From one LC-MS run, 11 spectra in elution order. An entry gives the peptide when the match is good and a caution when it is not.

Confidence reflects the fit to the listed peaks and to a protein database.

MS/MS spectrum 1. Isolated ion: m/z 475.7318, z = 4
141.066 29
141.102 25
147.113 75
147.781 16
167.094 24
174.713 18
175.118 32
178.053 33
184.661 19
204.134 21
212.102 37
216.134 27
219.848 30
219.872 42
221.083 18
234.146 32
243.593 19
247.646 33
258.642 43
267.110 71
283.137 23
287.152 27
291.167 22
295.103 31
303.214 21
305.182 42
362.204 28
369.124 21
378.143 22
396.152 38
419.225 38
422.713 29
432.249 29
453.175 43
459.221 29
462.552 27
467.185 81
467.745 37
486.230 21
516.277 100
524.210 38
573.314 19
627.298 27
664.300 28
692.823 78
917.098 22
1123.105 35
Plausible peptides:
1. HEEAPGH(cam)RPTTNPNASK (uncertain)
Explained peaks:
- 147.113: y1
- 234.146: y2
- 305.182: y3
- 419.225: y4
- 516.277: y5
- 258.642: y5^2
- 267.110: b2
- 396.152: b3
- 467.185: b4
- 486.230: b8^2
- 692.823: b12^2
- 216.134: y2-H2O
- 378.143: b3-H2O
- 212.102: int NP

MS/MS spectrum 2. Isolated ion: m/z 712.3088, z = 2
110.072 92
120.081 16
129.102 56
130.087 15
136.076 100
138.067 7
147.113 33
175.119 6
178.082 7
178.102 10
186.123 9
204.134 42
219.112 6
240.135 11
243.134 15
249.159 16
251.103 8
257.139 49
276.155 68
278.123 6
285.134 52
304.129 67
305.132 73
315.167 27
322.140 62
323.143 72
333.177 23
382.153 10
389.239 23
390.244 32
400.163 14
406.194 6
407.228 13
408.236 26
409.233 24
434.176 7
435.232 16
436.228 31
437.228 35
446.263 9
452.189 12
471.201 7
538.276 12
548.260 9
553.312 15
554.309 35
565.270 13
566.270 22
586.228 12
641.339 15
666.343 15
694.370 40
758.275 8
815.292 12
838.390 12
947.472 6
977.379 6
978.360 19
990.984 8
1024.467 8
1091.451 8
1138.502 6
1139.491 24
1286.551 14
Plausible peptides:
1. HFDADGN(deam)GYIEGK (secure)
Elemental formula: C62H86N16O23
Explained intensity: 46%
Cleavages seen: 11 of 12
From protein: Calretinin (CALB2, P22676)
Position in protein: 27-39
Explained peaks:
- 147.113: y1
- 204.134: y2
- 333.177: y3
- 446.263: y4
- 666.343: y6
- 838.390: y8
- 1024.467: y10
- 1139.491: y11
- 1286.551: y12
- 285.134: b2
- 400.163: b3
- 471.201: b4
- 586.228: b5
- 758.275: b7
- 815.292: b8
- 978.360: b9
- 1091.451: b10
- 129.102: y1-H2O
- 130.087: y1-NH3
- 186.123: y2-H2O
- 315.167: y3-H2O
- 382.153: b3-H2O
- 257.139: a2
- 243.134: int IE
- 406.194: int YIE
- 110.072: Imm-H
- 120.081: Imm-F
- 136.076: Imm-Y

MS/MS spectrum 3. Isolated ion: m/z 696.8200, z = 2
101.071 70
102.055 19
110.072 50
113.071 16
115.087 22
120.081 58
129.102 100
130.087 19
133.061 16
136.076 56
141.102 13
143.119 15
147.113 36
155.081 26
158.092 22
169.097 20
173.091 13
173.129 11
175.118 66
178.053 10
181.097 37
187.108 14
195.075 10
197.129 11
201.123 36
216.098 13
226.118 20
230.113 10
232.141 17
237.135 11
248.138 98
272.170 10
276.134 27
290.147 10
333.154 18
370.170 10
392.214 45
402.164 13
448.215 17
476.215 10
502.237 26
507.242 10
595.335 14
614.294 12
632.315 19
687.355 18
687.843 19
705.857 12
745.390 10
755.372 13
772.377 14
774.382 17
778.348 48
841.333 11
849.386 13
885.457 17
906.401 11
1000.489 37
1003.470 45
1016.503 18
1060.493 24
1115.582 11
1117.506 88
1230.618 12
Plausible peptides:
1. (cam)-AFGGPGAGC(cam)ISEGR (favoured)
Explained peaks:
- 175.118: y1
- 232.141: y2
- 448.215: y4
- 778.348: y7
- 849.386: y8
- 906.401: y9
- 1003.470: y10
- 502.237: y10^2
- 1060.493: y11
- 1117.506: y12
- 276.134: b2
- 333.154: b3
- 158.092: y1-NH3
- 101.071: a1
- 248.138: a2
- 155.081: int GP
- 173.129: int IS-CO
- 201.123: int IS
- 226.118: int PGA
- 102.055: Imm-E
- 120.081: Imm-F

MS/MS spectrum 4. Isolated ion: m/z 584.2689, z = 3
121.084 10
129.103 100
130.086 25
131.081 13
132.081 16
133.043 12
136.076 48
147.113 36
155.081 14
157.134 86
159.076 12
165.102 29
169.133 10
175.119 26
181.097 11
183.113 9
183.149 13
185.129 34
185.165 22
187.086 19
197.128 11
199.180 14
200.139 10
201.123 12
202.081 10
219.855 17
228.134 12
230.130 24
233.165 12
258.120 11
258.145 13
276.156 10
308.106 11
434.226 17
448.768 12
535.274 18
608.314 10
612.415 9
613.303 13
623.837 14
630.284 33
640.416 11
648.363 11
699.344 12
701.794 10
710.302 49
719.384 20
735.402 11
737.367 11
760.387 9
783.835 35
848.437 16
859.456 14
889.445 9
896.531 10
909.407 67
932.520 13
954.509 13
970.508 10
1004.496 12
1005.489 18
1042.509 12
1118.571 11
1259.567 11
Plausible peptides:
1. ALFC(cam)GC(cam)GHEALTGTEK (secure)
Elemental formula: C73H115N21O25S2
Explained intensity: 45%
Cleavages seen: 11 of 15
From protein: Myelin proteolipid protein (PLP1, P60201)
Position in protein: 30-45
Explained peaks:
- 147.113: y1
- 276.156: y2
- 434.226: y4
- 535.274: y5
- 648.363: y6
- 719.384: y7
- 848.437: y8
- 1042.509: y10
- 1259.567: y12
- 630.284: y12^2
- 710.302: y13^2
- 783.835: y14^2
- 185.129: b2
- 129.103: y1-H2O
- 130.086: y1-NH3
- 258.145: y2-H2O
- 701.794: y13-NH3^2
- 157.134: a2
- 133.043: Imm-C(cam)

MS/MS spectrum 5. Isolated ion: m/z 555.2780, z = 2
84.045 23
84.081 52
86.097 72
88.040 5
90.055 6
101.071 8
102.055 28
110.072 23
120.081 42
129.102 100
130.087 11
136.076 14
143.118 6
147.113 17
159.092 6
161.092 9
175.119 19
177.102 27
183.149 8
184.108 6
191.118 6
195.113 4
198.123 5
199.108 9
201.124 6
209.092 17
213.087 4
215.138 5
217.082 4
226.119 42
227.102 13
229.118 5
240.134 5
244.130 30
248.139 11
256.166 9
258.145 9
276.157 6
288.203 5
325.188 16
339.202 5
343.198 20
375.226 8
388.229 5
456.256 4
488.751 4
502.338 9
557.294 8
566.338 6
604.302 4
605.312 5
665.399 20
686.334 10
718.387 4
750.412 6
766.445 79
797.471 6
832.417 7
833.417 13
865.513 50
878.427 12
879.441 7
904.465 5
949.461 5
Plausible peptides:
1. SKFADLTDAAA (outside chance)
Explained peaks:
- 90.055: y1
- 161.092: y2
- 878.427: b8
- 949.461: b9
- 198.123: b2-H2O
- 199.108: b2-NH3
- 84.081: Imm-K-NH3
- 86.097: Imm-L/I
- 88.040: Imm-D
- 120.081: Imm-F

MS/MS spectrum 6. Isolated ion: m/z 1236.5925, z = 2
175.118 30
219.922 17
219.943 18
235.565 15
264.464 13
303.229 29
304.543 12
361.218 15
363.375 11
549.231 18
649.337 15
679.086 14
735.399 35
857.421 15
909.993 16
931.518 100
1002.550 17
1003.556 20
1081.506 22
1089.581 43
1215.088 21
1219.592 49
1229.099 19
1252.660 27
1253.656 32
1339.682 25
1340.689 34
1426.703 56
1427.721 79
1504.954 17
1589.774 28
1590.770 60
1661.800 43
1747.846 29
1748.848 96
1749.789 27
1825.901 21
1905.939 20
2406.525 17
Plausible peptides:
1. SGYSTARSAYSSYSAPVSSSLSVR with an M+2 precursor (probable)
Elemental formula: C105H164N30O39
Explained intensity: 57%
Cleavages seen: 11 of 23
From protein: Neurofilament light polypeptide (NEFL, P07196)
Position in protein: 31-54
Explained peaks:
- 175.118: y1
- 361.218: y3
- 735.399: y7
- 931.518: y9
- 1002.550: y10
- 1089.581: y11
- 1252.660: y12
- 1339.682: y13
- 1426.703: y14
- 1589.774: y15
- 1747.846: y17
- 549.231: b6-H2O
- 1003.556: y10 M+1
- 1253.656: y12 M+1
- 1340.689: y13 M+1
- 1590.770: y15 M+1
- 1748.848: y17 M+1

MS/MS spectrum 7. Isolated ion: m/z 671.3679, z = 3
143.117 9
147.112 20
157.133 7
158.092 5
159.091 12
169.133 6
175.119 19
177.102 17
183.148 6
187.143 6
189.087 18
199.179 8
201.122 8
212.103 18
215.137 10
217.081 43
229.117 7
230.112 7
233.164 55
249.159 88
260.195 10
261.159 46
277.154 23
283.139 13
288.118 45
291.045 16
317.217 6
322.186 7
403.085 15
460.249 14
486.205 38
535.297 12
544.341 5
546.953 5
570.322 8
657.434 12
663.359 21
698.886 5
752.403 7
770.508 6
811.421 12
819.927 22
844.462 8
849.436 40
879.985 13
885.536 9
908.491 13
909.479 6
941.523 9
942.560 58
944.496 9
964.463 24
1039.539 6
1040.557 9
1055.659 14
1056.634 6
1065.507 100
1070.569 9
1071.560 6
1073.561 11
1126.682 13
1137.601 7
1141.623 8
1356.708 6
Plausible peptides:
1. FLIPNASQAESK(cam)VFYLK (uncertain)
2. FLIPNASQAE(cam)SKVFYLK (outside chance)
Explained peaks for the leading candidate:
- 147.112: y1
- 260.195: y2
- 570.322: y4
- 1070.569: y8
- 1141.623: y9
- 1356.708: y11
- 819.927: y14^2
- 546.953: y14^3
- 261.159: b2
- 1071.560: b10
- 277.154: y4-NH3^2
- 811.421: y14-NH3^2
- 233.164: a2
- 283.139: int PNA
- 288.118: int AES

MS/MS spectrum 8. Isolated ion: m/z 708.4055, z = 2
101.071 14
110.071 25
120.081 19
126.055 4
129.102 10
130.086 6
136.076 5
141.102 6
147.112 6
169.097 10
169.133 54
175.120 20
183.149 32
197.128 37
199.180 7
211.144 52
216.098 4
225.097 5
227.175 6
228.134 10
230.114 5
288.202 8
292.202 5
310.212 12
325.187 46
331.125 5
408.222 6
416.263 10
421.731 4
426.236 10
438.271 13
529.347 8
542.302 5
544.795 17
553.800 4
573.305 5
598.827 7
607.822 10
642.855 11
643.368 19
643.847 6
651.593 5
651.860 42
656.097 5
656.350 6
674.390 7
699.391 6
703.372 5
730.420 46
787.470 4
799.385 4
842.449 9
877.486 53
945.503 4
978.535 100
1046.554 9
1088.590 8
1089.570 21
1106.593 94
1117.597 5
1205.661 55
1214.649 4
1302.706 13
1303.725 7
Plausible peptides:
1. IPVQTFSNLQIR (secure)
Elemental formula: C64H106N18O18
Explained intensity: 78%
Cleavages seen: 10 of 11
From protein: Glial fibrillary acidic protein (GFAP, P14136)
Position in protein: 379-390
Explained peaks:
- 175.120: y1
- 288.202: y2
- 416.263: y3
- 529.347: y4
- 730.420: y6
- 877.486: y7
- 978.535: y8
- 1106.593: y9
- 553.800: y9^2
- 1205.661: y10
- 1302.706: y11
- 651.860: y11^2
- 211.144: b2
- 310.212: b3
- 438.271: b4
- 1088.590: y9-H2O
- 1089.570: y9-NH3
- 544.795: y9-H2O^2
- 642.855: y11-H2O^2
- 292.202: b3-H2O
- 183.149: a2
- 699.391: p-H2O^2
- 169.133: int PV-CO
- 197.128: int PV
- 228.134: int VQ
- 230.114: int QT
- 325.187: int PVQ
- 426.236: int PVQT
- 573.305: int PVQTF
- 101.071: Imm-Q
- 120.081: Imm-F

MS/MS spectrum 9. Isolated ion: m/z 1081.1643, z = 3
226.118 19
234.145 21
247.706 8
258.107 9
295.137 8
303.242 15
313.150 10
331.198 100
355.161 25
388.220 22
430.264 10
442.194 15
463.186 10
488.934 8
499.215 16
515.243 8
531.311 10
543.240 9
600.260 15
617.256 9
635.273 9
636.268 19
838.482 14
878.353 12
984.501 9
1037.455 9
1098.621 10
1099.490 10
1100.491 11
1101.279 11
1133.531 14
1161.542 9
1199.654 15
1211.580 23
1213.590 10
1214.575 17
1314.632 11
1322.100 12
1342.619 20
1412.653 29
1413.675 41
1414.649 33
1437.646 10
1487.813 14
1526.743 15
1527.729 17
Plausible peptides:
1. SPQETYDVYC(cam)YVDHLDGDVFH(cam)LTVPSK (outside chance)
2. SPQETYDVYC(cam)YVDH(cam)LDGDVFHLTVPSK (outside chance)
Explained peaks for the leading candidate:
- 234.145: y2
- 331.198: y3
- 430.264: y4
- 531.311: y5
- 838.482: y7
- 1199.654: y10
- 1161.542: y19^2
- 313.150: b3
- 442.194: b4
- 543.240: b5
- 295.137: b3-H2O
- 515.243: a5
- 355.161: int PQE

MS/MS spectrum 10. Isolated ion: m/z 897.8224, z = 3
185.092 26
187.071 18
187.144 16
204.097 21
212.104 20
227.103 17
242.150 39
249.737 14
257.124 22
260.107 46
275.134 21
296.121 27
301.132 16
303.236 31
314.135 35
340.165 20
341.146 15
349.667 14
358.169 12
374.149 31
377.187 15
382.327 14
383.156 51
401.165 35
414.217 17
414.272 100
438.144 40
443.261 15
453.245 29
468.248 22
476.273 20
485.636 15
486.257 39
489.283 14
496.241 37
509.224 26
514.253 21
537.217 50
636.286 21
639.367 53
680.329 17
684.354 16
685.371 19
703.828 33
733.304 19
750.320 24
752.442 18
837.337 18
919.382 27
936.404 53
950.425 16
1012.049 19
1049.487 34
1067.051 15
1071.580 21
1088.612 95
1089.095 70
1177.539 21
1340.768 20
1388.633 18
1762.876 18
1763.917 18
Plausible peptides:
1. SPESLPGPALEDIAIKWEDKVPGLK with an M+2 precursor (probable)
Elemental formula: C123H197N29O38
Explained intensity: 29%
Cleavages seen: 7 of 24
From protein: Microtubule-associated protein 1A (MAP1A, P78559)
Position in protein: 1326-1350
Explained peaks:
- 414.272: y4
- 443.261: y8^2
- 1071.580: y9
- 1088.612: y20^2
- 185.092: b2
- 314.135: b3
- 401.165: b4
- 514.253: b5
- 296.121: b3-H2O
- 383.156: b4-H2O
- 496.241: b5-H2O
- 486.257: a5

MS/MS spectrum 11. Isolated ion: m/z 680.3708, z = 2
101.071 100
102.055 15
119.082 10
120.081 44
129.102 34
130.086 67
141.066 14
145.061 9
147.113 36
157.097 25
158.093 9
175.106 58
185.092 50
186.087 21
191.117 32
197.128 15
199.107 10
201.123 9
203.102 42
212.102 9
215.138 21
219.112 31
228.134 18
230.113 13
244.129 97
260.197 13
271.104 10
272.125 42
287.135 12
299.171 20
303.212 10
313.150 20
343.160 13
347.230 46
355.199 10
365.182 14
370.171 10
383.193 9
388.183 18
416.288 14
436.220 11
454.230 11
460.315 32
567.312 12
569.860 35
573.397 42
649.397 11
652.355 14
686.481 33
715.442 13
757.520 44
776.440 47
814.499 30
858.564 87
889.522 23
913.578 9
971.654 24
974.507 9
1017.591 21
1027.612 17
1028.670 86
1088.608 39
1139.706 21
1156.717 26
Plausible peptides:
1. (cam)-DVAQIFNNILR (outside chance)
2. D(cam)VAQIFNNILR (outside chance)
Explained peaks for the leading candidate:
- 776.440: y6
- 889.522: y7
- 1017.591: y8
- 1088.608: y9
- 272.125: b2
- 343.160: b3
- 158.093: y1-NH3
- 145.061: a1
- 244.129: a2
- 101.071: Imm-Q
- 120.081: Imm-F

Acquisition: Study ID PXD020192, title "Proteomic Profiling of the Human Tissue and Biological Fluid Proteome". The biological source of the sample is Homo sapiens. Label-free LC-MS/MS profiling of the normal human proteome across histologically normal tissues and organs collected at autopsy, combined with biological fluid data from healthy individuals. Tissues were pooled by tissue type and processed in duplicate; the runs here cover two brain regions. The sample: material: medulla oblongata; clinical group: normal. Digestion enzyme: trypsin. The spectra come from Q Exactive HF, and fragmentation was by HCD.